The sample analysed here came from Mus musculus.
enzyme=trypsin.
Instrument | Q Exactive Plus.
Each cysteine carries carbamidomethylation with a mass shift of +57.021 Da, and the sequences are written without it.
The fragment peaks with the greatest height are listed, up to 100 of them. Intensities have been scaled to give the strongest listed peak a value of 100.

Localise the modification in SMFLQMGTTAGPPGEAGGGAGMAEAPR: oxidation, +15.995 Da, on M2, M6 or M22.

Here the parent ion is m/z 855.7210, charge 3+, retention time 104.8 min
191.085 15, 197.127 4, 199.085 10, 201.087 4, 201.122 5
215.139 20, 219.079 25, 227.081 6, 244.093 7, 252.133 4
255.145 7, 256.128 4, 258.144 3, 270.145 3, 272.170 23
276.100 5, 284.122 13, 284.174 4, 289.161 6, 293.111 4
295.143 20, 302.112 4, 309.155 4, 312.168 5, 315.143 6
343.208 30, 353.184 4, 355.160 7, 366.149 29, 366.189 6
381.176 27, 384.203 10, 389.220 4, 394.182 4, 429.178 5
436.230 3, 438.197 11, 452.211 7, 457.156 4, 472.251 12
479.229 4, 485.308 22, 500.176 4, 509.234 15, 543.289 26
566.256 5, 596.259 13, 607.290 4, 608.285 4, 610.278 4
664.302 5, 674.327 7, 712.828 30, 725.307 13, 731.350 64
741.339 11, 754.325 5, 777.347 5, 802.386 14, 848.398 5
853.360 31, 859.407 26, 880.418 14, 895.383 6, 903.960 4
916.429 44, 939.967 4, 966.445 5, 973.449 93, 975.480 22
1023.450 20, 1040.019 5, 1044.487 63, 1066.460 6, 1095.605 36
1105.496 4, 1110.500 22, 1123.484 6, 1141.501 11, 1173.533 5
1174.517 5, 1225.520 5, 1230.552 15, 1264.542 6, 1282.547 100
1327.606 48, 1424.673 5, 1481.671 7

site: M6 | peptide: SMFLQM(ox)GTTAGPPGEAGGGAGMAEAPR. Judged by b2 at 219.079, b3 at 366.149 and b5 at 607.290, the fit is to M6 and not to M2. The fragment evidence, y7 at 731.350, y11 at 973.449 and y12 at 1044.487, agrees with M6 but not with M22.

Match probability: 0.99
Explained peaks: 973.449 -> y11, 731.350 -> y7, 1044.487 -> y12, 1327.606 -> y15, 916.429 -> y10, 712.828 -> y16++, 343.208 -> y3, 366.149 -> b3, 381.176 -> int(PPGE), 543.289 -> y5, 859.407 -> y9, 219.079 -> b2, 272.170 -> y2, 1230.552 -> y14, 509.234 -> int(PPGEAG), 191.085 -> a2, 802.386 -> y8, 284.122 -> int(PGE), 472.251 -> y4, 741.339 -> y17++, 1141.501 -> b11, 452.211 -> int(PPGEA), 355.160 -> int(PGEA), 674.327 -> y6, 1481.671 -> y17, 255.145 -> y2-NH3, 1123.484 -> b11-H2O, 1066.460 -> b10-H2O, 1173.533 -> y13, 664.302 -> y15++, 754.325 -> b6, 848.398 -> b8-CH4SO, 276.100 -> int(QM(ox)), 252.133 -> int(GPP), 201.087 -> int(EA), 389.220 -> int(FLQ), 309.155 -> int(GPPG), 607.290 -> b5, 479.229 -> b4